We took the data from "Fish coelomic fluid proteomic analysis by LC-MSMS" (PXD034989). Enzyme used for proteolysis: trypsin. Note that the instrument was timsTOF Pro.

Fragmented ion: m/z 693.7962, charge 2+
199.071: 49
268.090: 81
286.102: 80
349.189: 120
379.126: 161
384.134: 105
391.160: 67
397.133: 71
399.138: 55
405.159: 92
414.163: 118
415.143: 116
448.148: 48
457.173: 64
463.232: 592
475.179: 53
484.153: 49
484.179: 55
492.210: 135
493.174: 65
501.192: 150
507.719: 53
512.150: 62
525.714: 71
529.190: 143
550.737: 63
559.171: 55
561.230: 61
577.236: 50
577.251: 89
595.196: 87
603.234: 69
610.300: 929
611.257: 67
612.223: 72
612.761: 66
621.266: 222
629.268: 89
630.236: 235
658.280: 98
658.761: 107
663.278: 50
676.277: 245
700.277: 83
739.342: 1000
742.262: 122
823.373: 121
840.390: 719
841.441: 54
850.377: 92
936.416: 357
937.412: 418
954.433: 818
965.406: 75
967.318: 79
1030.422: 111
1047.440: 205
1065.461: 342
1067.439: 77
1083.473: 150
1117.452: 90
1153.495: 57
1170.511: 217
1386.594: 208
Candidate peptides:
1. ESSENTEFNMAK	0.99
PTMs: none | Molecular formula: C56H87N15O24S | Explained intensity: 61% | Measured neutral mass: 1385.578 Da
Peak annotations: 199.071 b2-H2O | 286.102 b3-H2O | 349.189 y3 | 391.160 internal EFN | 415.143 b4-H2O | 463.232 y4 | 492.210 internal NTEF | 529.190 b5-H2O | 610.300 y5 | 629.268 y11++ | 630.236 b6-H2O | 739.342 y6 | 840.390 y7 | 936.416 y8-H2O | 937.412 y8-NH3 | 954.433 y8 | 1065.461 y9-H2O | 1083.473 y9 | 1170.511 y10